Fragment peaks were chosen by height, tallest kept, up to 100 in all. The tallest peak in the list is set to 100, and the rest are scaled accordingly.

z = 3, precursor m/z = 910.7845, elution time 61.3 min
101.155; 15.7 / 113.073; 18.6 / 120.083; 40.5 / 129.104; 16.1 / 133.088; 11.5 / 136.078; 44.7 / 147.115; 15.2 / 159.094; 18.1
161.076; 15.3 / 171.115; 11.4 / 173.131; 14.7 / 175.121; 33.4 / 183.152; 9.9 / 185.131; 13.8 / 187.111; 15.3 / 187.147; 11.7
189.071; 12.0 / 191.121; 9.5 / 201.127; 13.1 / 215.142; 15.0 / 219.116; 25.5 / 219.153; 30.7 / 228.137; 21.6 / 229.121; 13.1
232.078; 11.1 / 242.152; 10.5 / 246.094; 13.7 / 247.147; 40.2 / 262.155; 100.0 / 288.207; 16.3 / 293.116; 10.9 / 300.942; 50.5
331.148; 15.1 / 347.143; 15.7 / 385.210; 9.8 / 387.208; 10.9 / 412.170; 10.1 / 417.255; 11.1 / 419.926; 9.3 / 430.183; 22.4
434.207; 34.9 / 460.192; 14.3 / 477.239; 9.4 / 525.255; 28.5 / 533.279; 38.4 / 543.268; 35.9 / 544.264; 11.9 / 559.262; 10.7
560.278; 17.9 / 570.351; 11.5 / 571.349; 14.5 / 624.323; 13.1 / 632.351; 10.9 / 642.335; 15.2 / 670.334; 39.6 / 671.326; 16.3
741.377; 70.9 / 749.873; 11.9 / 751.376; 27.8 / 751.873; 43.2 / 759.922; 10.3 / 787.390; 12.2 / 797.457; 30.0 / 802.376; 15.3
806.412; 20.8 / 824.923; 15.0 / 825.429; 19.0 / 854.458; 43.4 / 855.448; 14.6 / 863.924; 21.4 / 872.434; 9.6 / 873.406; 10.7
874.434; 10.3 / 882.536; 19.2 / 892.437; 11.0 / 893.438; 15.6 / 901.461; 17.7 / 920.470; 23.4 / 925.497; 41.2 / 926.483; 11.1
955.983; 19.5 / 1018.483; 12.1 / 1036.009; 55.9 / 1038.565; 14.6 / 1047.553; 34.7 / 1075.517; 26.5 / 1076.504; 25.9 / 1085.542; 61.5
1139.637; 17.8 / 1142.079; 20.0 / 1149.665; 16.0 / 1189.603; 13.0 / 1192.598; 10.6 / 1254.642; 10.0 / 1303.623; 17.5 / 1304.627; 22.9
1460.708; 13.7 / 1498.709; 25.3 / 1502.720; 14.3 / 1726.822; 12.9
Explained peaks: a2 at 161.076, y1 at 175.121, internal AI at 185.131, internal TI-CO at 187.147, b2 at 189.071, internal ID-CO at 201.127, internal TI at 215.142, internal ID at 229.121, internal C[Carbamidomethyl]A at 232.078, b3 at 246.094, y2 at 262.155, internal VC[Carbamidomethyl]A at 331.148, b4 at 347.143, b5-H2O at 430.183, y4 at 434.207, internal C[Carbamidomethyl]AID at 460.192, y5 at 533.279, b6-H2O at 543.268, b7-H2O at 642.335, y6 at 670.334, y7 at 741.377, y14++ at 749.873, b8-H2O at 802.376, y15++ at 806.412, y8 at 854.458, y16++ at 863.924, b9-H2O at 873.406, y17++ at 920.470, y9 at 925.497, y18++ at 955.983, y19++ at 1036.009, y10 at 1038.565, y20++ at 1085.542, y11 at 1139.637, y21++ at 1142.079, y22++ at 1192.598, y12 at 1254.642, y14 at 1498.709, y16 at 1726.822
Suggested sequence: GMGTTIVC[Carbamidomethyl]AIDIDEDTLAIAHVGDSR (confidence 0.99)
Formula: C113H188N32O42S2 | Error: +11.6 ppm | Bonds covered: 22 of 25 | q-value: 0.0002 | Source protein: Serine/threonine phosphatase stp (prpC, A0A1D2L429)
Further peaks fit a co-eluting peptide: FVLGVDLGTDEIYSYK, 2+, precursor 909.98. Ions: y1 at 147.115, b2 at 247.147, b4 at 417.255, y4 at 560.278, y8 at 1018.483, y11 at 1303.623

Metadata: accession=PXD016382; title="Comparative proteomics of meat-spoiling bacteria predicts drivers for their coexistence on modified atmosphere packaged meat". Proteins were subjected to digestion with trypsin. The measurements used Q Exactive HF-X as the mass spectrometer and HCD for fragmentation.